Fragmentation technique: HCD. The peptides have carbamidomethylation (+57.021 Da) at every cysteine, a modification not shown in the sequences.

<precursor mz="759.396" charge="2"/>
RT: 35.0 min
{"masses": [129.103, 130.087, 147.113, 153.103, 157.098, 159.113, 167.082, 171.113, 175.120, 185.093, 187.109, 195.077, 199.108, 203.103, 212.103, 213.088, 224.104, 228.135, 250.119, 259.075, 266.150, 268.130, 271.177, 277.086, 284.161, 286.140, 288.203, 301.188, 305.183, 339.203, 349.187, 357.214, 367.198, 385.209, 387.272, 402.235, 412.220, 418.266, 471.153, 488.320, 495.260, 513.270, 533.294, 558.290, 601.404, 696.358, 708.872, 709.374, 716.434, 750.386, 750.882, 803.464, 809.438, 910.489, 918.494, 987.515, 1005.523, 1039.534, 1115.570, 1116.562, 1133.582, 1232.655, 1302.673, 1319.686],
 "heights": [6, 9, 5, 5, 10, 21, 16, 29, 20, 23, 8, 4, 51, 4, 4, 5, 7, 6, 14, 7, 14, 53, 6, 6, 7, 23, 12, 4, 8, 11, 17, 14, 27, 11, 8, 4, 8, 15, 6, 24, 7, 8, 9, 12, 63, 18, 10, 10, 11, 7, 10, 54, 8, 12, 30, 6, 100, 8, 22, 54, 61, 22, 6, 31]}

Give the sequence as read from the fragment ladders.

For the precursor at m/z 759.396 in charge state 2+, the neutral mass is 1516.777 Da.

Series: y; read from: C-terminus; start: water plus a proton (19.018):
y1 175.120: +156.102 = R
y2 288.203: +113.083 = L/I
y3 387.272: +99.069 = V
y4 488.320: +101.048 = T
y5 601.404: +113.084 = L/I
y6 716.434: +115.030 = D
y7 803.464: +87.030 = S
y8 918.494: +115.030 = D
y9 1005.523: +87.029 = S
y10 1133.582: +128.059 = Q
y11 1232.655: +99.073 = V
y12 1319.686: +87.031 = S
Subtracting the last y ion from MH+: 198.10 = possibly P + T (order not shown)

With a proton (1.007) as the starting point, the b ladder from the N-terminus reads:
b2 199.108: +198.101 = possibly P + T (order not shown)
b3 286.140: +87.032 = S
b4 385.209: +99.069 = V
b5 513.270: +128.061 = Q

Putting the steps together: <gap 198.101>SVQSDSDLTVLR. This is not a full sequence. Mass does not tell L from I, so L stands for either.

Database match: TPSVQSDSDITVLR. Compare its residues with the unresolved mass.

The gap of 198.101 is TP, calculated 198.100.
The whole peptide comes to 1516.773 Da, against 1516.777 measured.

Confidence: confident
Peak annotations:
175.120 → y_1 +R
288.203 → y_2 +L
387.272 → y_3 +V
488.320 → y_4 +T
601.404 → y_5 +I
716.434 → y_6 +D
803.464 → y_7 +S
402.235 → y_7(2+)
918.494 → y_8 +D
1005.523 → y_9 +S
1133.582 → y_10 +Q
1232.655 → y_11 +V
1319.686 → y_12 +S
708.872 → y_13(2+) +P
199.108 → b_2 +TP
286.140 → b_3 +S
385.209 → b_4 +V
513.270 → b_5 +Q
271.177 → y_2-17
987.515 → y_9-18
1115.570 → y_10-18
1116.562 → y_10-17
558.290 → y_10-18(2+)
268.130 → b_3-18
367.198 → b_4-18
495.260 → b_5-18
171.113 → a_2
357.214 → a_4
750.386 → precursor-18(2+)
750.882 → precursor-17(2+)
157.098 → internal PS-28
159.113 → internal SV-28
167.082 → internal PS-18
185.093 → internal PS
187.109 → internal SV
228.135 → internal VQ
266.150 → internal PSV-18
284.161 → internal PSV
412.220 → internal PSVQ
709.374 → y_13(2+)+i